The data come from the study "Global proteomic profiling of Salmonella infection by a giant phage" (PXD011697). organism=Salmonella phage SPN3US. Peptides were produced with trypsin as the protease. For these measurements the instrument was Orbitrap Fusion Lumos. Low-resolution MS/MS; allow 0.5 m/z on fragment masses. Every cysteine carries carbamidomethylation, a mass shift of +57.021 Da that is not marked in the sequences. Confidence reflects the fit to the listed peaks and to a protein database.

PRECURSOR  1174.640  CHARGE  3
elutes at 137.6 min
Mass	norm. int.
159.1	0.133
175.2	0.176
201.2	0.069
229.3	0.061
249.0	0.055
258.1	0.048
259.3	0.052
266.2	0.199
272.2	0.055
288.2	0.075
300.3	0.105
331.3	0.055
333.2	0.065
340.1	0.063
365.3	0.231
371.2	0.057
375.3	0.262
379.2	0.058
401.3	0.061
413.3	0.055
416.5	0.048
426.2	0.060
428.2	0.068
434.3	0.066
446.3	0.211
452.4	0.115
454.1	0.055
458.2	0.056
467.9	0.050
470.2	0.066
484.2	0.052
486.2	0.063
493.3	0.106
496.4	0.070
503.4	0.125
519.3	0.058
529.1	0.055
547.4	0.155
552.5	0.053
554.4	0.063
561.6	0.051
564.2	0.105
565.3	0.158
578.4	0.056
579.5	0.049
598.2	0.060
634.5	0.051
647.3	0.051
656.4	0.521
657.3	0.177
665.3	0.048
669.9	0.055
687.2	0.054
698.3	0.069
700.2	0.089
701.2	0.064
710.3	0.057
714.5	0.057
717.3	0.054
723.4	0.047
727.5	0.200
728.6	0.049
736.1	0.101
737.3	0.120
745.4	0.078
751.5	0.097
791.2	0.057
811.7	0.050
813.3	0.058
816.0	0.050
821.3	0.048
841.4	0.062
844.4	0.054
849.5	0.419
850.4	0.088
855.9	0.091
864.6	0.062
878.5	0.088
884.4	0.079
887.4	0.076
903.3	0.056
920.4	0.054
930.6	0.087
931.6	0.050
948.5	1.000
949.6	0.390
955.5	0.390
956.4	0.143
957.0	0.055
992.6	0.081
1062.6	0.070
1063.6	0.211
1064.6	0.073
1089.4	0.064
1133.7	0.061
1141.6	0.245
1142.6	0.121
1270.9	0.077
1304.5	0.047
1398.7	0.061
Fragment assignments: 175.2 = y1 +R | 288.2 = y2 +L | 375.3 = y3 +S | 446.3 = y4 +A | 656.4 = y6 +PL | 727.5 = y7 +A | 955.5 = y10 +GGN | 1141.6 = y11 +W | 1398.7 = y13 +QE | 855.9 = y16²⁺ +QAI | 266.2 = b2 +HQ | 379.2 = b3 +I | 493.3 = b4 +N | 564.2 = b5 +A | 665.3 = b6 +T | 333.2 = b6²⁺ | 849.5 = b8 +AL | 948.5 = b9 +V | 547.4 = b5-NH3 | 930.6 = b9-H2O | 700.2 = b14²⁺ or y13²⁺ | 159.1 = immonium W | 657.3 = y6+i | 728.6 = y7+i | 850.4 = b8+i | 949.6 = b9+i | 956.4 = y10+i
Rank 1: HQINATALVPPAVSLWLQAIQEWGGNAPLASLR (confidence 99%)
Formula: C161H253N45O44
Calculated mass: 3520.8943 Da
Share of listed intensity explained: 52%
Bond coverage: 17 of 32
Neutral mass: 3520.898 Da
Stretches of unproven order: H1-Q2, A7-L8, P10-L17, Q18-I20, Q21-E22, G24-N26, P28-L29